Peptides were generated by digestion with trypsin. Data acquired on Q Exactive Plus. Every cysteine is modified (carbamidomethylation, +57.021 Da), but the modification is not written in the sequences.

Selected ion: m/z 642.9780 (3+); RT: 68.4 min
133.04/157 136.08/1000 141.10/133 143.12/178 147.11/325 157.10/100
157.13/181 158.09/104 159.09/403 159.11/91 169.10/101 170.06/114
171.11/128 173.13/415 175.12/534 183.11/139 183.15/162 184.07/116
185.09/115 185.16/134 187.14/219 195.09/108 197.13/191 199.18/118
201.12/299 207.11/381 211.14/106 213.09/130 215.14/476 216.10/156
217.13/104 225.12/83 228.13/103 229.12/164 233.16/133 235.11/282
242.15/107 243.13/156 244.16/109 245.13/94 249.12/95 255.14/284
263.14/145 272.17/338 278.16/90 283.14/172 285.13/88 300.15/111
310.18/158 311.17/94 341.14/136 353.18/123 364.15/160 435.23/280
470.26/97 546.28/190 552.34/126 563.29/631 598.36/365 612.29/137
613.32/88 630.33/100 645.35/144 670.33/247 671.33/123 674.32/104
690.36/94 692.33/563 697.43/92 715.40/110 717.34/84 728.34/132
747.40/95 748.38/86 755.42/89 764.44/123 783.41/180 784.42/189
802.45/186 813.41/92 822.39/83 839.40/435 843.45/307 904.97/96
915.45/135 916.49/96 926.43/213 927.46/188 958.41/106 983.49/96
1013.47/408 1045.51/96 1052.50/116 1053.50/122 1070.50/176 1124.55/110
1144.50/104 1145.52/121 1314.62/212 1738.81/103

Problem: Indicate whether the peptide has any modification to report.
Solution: Nope.

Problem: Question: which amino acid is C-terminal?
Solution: R, that is, arginine.

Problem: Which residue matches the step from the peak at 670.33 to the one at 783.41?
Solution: For a gap of 113.08, the match is leucine or isoleucine (L/I), with residue mass 113.08.

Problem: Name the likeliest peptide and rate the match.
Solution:
1. LTNFHGLMSSFEQYPR	0.99

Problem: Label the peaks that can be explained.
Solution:
136.08: imm Y
143.12: internal-GL-CO
158.09: y1-NH3
171.11: internal-GL
175.12: y1
187.14: a2
195.09: internal-HG
197.13: b2-H2O
207.11: internal-SF-CO
215.14: b2
216.10: internal-TN
217.13: internal-LM-CO
235.11: internal-SF
245.13: internal-LM
255.14: y2-NH3
272.17: y2
285.13: internal-FH
311.17: b3-H2O
364.15: internal-SFE
435.23: y3
546.28: y4-NH3
563.29: y4
613.32: b5
670.33: b6
674.32: y5-H2O
692.33: y5
717.34: y12-H2O²⁺
755.42: a7
783.41: b7
822.39: y6-NH3
839.40: y6
926.43: y7
983.49: b9-H2O
1013.47: y8
1070.50: b10-H2O
1144.50: y9
1314.62: y11

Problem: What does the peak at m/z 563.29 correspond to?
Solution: m/z: 563.29 | Ion: y4 | Description: the last 4 residues (QYPR), charge 1+

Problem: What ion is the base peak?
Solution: What appears at m/z 136.08 is imm Y, namely the immonium ion of tyrosine.